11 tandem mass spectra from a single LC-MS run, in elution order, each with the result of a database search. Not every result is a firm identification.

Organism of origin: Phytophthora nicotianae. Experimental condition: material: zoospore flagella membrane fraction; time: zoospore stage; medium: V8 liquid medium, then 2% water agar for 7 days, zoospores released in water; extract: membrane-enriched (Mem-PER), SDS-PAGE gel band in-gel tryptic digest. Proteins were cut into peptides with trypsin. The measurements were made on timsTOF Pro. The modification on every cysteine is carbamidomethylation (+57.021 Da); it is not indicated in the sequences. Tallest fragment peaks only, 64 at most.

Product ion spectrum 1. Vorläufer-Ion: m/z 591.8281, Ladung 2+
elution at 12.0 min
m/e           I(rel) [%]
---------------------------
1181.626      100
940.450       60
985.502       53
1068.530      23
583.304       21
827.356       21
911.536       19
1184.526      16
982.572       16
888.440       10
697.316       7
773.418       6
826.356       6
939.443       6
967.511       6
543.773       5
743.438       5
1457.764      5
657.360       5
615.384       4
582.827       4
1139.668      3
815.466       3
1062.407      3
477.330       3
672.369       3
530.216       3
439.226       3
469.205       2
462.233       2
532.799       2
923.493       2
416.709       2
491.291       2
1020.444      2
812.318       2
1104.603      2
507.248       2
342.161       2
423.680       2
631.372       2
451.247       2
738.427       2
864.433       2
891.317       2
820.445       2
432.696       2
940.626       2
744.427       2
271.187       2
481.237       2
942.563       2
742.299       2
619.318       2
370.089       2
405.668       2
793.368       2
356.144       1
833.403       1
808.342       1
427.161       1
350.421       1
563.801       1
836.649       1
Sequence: EAAPAQGQVALK, probability 0.90
Marked peaks:
- y6, 615.384
- y7, 743.438
- y9, 911.536
- y10, 982.572
- precursor-H2O++, 582.827
- precursor-NH3++, 583.304

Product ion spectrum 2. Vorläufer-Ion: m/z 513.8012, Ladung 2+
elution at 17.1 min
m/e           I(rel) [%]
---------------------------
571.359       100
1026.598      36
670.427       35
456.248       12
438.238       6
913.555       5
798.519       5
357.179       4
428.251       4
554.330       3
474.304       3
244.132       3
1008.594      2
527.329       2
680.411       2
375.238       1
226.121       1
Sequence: [Acetyl]-ADKVPVTVR, probability 0.99
Marked peaks:
- y3, 375.238
- y4, 474.304
- y5, 571.359
- y6, 670.427
- y7, 798.519
- y8, 913.555
- b3, 357.179
- b4, 456.248
- y5-NH3, 554.330
- b4-H2O, 438.238
- a4, 428.251
- precursor, 1026.598
- DK internal, 244.132

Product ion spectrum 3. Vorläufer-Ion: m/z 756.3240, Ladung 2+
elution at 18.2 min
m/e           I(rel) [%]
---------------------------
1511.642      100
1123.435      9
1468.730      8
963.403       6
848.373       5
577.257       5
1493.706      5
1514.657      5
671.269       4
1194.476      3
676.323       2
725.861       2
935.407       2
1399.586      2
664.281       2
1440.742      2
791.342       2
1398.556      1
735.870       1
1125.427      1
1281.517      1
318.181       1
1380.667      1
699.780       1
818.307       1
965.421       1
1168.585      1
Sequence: IGFACDGDVCQGGR, probability 0.99
Marked peaks:
- y5, 577.257
- y6, 676.323
- y7, 791.342
- y8, 848.373
- y9, 963.403
- y10, 1123.435
- y11, 1194.476
- y12++, 671.269
- y13, 1398.556
- y13++, 699.780
- b3, 318.181
- b6, 664.281
- b9, 935.407
- b8-H2O, 818.307
- precursor, 1511.642

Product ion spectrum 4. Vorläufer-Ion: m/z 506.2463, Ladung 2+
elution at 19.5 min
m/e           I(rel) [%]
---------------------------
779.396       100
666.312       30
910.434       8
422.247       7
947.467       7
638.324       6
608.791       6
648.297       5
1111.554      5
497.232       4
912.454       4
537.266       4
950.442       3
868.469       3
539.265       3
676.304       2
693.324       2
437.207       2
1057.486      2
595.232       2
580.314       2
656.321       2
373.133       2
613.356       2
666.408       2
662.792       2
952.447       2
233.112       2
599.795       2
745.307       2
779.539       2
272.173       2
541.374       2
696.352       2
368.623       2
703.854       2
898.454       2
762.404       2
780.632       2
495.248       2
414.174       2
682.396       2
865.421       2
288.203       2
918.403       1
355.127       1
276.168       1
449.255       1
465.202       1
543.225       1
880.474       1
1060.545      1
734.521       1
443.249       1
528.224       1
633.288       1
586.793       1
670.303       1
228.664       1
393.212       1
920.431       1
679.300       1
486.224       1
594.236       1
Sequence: TMIEDAGFK, probability 0.99
Marked peaks:
- y4, 422.247
- y5, 537.266
- y6, 666.312
- y7, 779.396
- y8, 910.434
- y6-H2O, 648.297
- precursor-H2O++, 497.232

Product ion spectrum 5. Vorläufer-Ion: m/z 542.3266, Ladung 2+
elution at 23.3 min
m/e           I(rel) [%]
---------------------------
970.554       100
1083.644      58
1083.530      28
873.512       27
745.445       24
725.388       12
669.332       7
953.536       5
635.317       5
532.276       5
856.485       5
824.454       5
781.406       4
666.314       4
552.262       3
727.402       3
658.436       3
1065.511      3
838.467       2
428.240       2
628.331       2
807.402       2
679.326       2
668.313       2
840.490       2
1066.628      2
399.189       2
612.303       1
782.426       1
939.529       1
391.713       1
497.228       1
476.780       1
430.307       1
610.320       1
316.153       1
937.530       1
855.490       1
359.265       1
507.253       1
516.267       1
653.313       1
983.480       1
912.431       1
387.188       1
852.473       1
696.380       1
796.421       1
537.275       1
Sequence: LPQSDIALVK, probability 0.99
Marked peaks:
- y3, 359.265
- y4, 430.307
- y7, 745.445
- y8, 873.512
- y9, 970.554
- b7, 725.388
- b8, 838.467
- b9, 937.530
- y8-H2O, 855.490
- y8-NH3, 856.485
- y9-NH3, 953.536
- y9-H2O++, 476.780
- precursor, 1083.644
- SDI internal, 316.153
- SDIA internal, 387.188
- PQSDIA internal, 612.303

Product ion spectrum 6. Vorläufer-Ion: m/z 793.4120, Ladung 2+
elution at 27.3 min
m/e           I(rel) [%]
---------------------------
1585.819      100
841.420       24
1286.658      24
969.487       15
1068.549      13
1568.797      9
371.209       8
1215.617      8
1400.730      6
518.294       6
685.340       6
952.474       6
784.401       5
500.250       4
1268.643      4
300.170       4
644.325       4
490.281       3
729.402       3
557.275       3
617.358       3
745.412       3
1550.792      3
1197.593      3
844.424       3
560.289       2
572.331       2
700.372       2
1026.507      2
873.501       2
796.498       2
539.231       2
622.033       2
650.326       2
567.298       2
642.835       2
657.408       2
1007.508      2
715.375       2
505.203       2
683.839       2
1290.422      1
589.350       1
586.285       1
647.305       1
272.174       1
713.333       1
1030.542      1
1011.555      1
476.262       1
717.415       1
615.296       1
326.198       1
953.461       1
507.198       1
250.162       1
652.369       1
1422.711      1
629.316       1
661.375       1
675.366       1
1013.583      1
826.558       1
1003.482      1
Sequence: WLAFVQGVQGESHK, probability 0.99
Marked peaks:
- y4, 500.250
- y5, 557.275
- y6, 685.340
- y7, 784.401
- y8, 841.420
- y9, 969.487
- y10, 1068.549
- y12, 1286.658
- y13++, 700.372
- b2, 300.170
- b3, 371.209
- b5, 617.358
- b6, 745.412
- b11, 1215.617
- y9-NH3, 952.474
- y12-H2O, 1268.643
- b9-H2O, 1011.555
- b11-H2O, 1197.593
- b13-NH3, 1422.711
- a2, 272.174
- a5, 589.350
- a6, 717.415
- precursor, 1585.819

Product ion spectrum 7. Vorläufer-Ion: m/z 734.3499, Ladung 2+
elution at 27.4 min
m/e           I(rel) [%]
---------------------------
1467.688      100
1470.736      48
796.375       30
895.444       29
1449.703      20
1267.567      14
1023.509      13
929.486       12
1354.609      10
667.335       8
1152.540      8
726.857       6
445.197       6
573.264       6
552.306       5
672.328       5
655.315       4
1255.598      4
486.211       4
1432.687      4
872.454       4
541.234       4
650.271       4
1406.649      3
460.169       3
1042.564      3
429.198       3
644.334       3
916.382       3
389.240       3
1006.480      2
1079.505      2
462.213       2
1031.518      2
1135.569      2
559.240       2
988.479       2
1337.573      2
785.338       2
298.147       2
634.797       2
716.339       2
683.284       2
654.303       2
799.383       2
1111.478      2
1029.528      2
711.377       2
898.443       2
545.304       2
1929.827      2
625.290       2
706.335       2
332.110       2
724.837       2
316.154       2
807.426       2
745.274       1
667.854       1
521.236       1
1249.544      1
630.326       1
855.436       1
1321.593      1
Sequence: LSDEQVEDYLEK, probability 0.99
Marked peaks:
- y3, 389.240
- y4, 552.306
- y5, 667.335
- y6, 796.375
- y7, 895.444
- y8, 1023.509
- y9, 1152.540
- y10, 1267.567
- y11, 1354.609
- b3, 316.154
- b4, 445.197
- b5, 573.264
- b6, 672.328
- b8, 916.382
- b11, 1321.593
- y8-NH3, 1006.480
- y10-H2O, 1249.544
- y10-H2O++, 625.290
- y11-NH3, 1337.573
- b3-H2O, 298.147
- b6-H2O, 654.303
- precursor, 1467.688
- SDE internal, 332.110
- SDEQ internal, 460.169

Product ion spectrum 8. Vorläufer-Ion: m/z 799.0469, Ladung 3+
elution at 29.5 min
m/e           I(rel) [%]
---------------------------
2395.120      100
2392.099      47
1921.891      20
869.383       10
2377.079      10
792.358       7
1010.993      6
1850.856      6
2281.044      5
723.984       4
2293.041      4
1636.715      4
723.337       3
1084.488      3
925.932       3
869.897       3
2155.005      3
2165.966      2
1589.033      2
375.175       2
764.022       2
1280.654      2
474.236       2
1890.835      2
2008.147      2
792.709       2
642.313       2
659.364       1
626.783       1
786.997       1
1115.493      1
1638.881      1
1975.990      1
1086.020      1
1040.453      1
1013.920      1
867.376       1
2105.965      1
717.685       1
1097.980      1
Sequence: LNM[Oxidation]VAITQANAHMLMSDYEAR, probability 0.90
Marked peaks:
- y9, 1115.493
- y10++, 626.783
- y14, 1636.715
- y15++, 869.383
- y16, 1850.856
- y16++, 925.932
- y17, 1921.891
- y18++, 1010.993
- y19++, 1084.488
- y19+++, 723.337
- b3, 375.175
- b4, 474.236
- b12, 1280.654
- precursor, 2395.120

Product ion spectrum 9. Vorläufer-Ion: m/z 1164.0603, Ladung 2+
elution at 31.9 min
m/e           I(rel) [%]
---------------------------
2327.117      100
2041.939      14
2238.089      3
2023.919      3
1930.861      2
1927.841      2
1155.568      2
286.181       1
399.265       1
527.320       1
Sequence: RPTGNEEEDQDSVTEIQLPVA, probability 0.60
Marked peaks:
- y3, 286.181
- y4, 399.265
- y5, 527.320
- b18, 2041.939
- b20, 2238.089
- b18-H2O, 2023.919
- precursor-NH3++, 1155.568
- precursor, 2327.117

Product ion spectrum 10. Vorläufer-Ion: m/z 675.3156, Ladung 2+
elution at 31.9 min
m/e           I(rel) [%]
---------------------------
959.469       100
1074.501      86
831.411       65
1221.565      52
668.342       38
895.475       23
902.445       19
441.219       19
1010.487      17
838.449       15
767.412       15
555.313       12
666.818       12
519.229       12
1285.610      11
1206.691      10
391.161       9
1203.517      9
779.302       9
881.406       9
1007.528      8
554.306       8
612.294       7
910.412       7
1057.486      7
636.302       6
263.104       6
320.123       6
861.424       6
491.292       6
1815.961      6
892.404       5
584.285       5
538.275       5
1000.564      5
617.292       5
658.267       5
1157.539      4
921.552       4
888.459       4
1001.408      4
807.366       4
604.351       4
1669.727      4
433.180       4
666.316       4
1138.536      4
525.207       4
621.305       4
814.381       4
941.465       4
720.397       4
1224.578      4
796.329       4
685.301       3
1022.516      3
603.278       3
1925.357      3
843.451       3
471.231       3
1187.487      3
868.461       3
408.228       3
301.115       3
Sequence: GAFDGAYNIFM[Oxidation]K, probability 0.99
Marked peaks:
- y3, 441.219
- y4, 554.306
- y5, 668.342
- y6, 831.411
- y7, 902.445
- y8, 959.469
- y9, 1074.501
- y10, 1221.565
- b4, 391.161
- b6, 519.229
- b8, 796.329
- b11, 1203.517
- y5-CH4SO, 604.351
- y6-CH4SO, 767.412
- y6-NH3, 814.381
- y7-CH4SO, 838.449
- y8-CH4SO, 895.475
- b8-NH3, 779.302
- precursor-H2O++, 666.316
- FD internal, 263.104
- FDG internal, 320.123

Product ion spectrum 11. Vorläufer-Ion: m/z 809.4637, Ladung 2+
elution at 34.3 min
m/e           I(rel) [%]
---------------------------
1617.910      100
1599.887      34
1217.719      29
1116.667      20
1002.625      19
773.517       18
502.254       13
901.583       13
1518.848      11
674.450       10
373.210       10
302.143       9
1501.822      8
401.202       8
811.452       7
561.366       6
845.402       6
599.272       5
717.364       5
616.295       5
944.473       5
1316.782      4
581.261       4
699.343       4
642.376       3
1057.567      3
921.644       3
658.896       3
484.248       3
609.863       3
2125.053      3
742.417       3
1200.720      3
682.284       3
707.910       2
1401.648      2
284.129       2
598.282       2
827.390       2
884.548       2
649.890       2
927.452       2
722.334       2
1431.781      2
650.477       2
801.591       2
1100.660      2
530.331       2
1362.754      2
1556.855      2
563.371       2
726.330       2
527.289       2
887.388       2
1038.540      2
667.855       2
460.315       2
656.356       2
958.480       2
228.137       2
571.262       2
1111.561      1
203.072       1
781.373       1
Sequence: VSDVTNTQVLTSLLK, probability 0.99
Marked peaks:
- y4, 460.315
- y5, 561.366
- y6, 674.450
- y7, 773.517
- y8, 901.583
- y9, 1002.625
- y10, 1116.667
- y11, 1217.719
- y12, 1316.782
- y12++, 658.896
- y14, 1518.848
- b4, 401.202
- b5, 502.254
- b6, 616.295
- b8, 845.402
- b9, 944.473
- b10, 1057.567
- y8-NH3, 884.548
- y12-H2O++, 649.890
- y14-NH3, 1501.822
- b3-H2O, 284.129
- b5-H2O, 484.248
- b6-H2O, 598.282
- b6-NH3, 599.272
- b7-H2O, 699.343
- b8-H2O, 827.390
- b9-NH3, 927.452
- a4, 373.210
- precursor, 1617.910
- QV internal, 228.137